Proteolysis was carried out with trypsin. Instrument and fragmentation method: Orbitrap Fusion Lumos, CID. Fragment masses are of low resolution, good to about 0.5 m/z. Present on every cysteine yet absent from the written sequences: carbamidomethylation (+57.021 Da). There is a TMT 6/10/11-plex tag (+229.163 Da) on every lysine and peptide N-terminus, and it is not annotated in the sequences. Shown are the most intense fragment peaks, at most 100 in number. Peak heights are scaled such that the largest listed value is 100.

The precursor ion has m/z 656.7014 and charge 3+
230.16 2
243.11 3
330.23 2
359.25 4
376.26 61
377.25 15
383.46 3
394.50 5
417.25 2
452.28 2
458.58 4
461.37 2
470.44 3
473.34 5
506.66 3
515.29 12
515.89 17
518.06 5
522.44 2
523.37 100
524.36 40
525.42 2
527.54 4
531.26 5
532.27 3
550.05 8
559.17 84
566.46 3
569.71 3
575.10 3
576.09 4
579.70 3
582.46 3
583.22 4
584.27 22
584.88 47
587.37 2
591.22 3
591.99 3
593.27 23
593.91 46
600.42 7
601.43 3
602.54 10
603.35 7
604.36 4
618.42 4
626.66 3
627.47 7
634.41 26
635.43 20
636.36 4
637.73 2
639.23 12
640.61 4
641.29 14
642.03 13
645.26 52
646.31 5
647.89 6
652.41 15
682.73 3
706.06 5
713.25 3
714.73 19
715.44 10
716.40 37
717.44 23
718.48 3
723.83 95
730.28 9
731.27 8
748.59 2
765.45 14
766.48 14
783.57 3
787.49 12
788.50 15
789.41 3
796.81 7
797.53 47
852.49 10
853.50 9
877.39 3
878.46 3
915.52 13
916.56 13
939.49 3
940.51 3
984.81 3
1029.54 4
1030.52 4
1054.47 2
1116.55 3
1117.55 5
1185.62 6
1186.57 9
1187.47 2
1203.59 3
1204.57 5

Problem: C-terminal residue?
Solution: K, lysine.

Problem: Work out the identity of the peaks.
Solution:
y1+ 376.26
y2+ 523.37
y3+ 652.41
y4+ 765.45
y5+ 852.49
y6+ 939.49
y6++ 470.44
b4+ 716.40
b5+ 787.49
b6+ 915.52
b7+ 1029.54
b7++ 515.29
b8+ 1116.55
b8++ 559.17
b9+ 1203.59
b9++ 602.54
b11++ 723.83
y3-H2O+ 634.41
b8-H2O++ 550.05
b9-H2O+ 1185.62
b9-NH3+ 1186.57
b9-H2O++ 593.27
y1+ isotope 377.25
y2+ isotope 524.36
b4+ isotope 717.44
b9-NH3+ isotope 1187.47

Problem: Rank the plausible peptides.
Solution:
#1 EMLIAQNSSLEFK, 0.99

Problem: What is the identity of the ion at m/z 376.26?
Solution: m/z 376.26 is labelled y1+, which refers to the last residue (K), charge 1+.

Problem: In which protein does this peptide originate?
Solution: E3 ubiquitin-protein transferase RMND5A (RMND5A, Q9H871), residues 181 to 193.

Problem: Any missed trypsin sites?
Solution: Zero.

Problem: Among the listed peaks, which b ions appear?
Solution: b4, b5, b6, b7, b8, b9 and b11.